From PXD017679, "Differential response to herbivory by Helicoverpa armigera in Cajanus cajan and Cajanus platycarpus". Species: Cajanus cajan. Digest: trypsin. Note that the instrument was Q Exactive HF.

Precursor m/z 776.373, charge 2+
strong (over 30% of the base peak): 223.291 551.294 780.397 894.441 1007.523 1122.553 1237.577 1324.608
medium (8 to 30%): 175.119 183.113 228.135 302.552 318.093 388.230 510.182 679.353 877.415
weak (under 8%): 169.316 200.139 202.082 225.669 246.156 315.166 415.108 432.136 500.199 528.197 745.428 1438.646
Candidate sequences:
#1 LNSDDINTQYAAAR, very strong, 99%
Modified residues: none
Molecular formula: C64H102N20O25
Monoisotopic mass: 1550.7325 Da
Intensity explained: 79%
Backbone bonds with an ion: 12 of 13
From protein: Proline iminopeptidase (KK1_029851, A0A151S112)
Position in protein: 272-285
Organism: Cajanus cajan
Neutral mass: 1550.731 Da
Stretches of unproven order: none
Fragment annotation:
175.119: y1
246.156: y2
388.230: y4
551.294: y5
679.353: y6
780.397: y7
894.441: y8
1007.523: y9
1122.553: y10
1237.577: y11
1324.608: y12
1438.646: y13
228.135: b2
315.166: b3
877.415: y8-NH3
528.197: b5-NH3
200.139: a2
202.082: NS internal
318.093: SDD internal
432.136: NSDD internal